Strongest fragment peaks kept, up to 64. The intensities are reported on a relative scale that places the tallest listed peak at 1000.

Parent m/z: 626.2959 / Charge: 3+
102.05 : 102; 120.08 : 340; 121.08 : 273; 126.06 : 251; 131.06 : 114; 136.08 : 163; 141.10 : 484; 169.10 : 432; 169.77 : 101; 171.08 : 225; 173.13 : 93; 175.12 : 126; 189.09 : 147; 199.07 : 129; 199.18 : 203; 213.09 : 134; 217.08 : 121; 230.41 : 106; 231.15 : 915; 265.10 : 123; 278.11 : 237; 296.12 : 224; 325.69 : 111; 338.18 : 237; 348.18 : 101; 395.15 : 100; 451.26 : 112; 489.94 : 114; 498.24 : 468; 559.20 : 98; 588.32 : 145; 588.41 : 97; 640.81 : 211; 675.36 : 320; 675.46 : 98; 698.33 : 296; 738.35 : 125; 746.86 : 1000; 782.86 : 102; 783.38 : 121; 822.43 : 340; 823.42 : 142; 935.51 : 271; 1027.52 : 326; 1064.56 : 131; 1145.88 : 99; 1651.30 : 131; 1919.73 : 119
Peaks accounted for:
| m/z | ion |
|---|---|
| 102.05 | a1 |
| 120.08 | imm. F |
| 136.08 | imm. Y |
| 141.10 | internal PA-CO |
| 169.10 | internal PA |
| 175.12 | y1 |
| 189.09 | a2 |
| 199.07 | b2-H2O |
| 213.09 | internal PD |
| 217.08 | b2 |
| 296.12 | b3-H2O |
| 338.18 | y2 |
| 451.26 | y3 |
| 588.32 | y4 |
| 640.81 | y10++ |
| 675.36 | y5 |
| 698.33 | y11++ |
| 738.35 | y12-NH3++ |
| 746.86 | y12++ |
| 822.43 | y6 |
| 935.51 | y7 |
| 1064.56 | y8 |
Best match: ESPAPDSEELFSHIYR, near certain
Modifications: none
Chemical formula: C83H121N21O29
Error: +1.0 ppm
Share of listed intensity explained: 53%
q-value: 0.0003
Source protein: Pyruvate dehydrogenase E1 component subunit alpha (PHYPA_015933, A9S8R2)
Protein positions: 359-374
Taxon: Physcomitrium patens

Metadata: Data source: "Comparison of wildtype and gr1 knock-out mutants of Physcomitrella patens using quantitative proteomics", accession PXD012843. The sample analysed here came from Physcomitrium patens. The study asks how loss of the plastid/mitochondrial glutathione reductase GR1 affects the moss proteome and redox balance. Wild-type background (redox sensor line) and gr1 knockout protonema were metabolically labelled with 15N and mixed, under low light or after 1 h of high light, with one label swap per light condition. The sample: material: protonema; treatment: high light; time: 1 h; mixed genotypes: wild type background (plastid roGFP2 sensor line) and gr1 knockout. The digest was prepared with trypsin. Instrument: Q Exactive (fragmentation by HCD).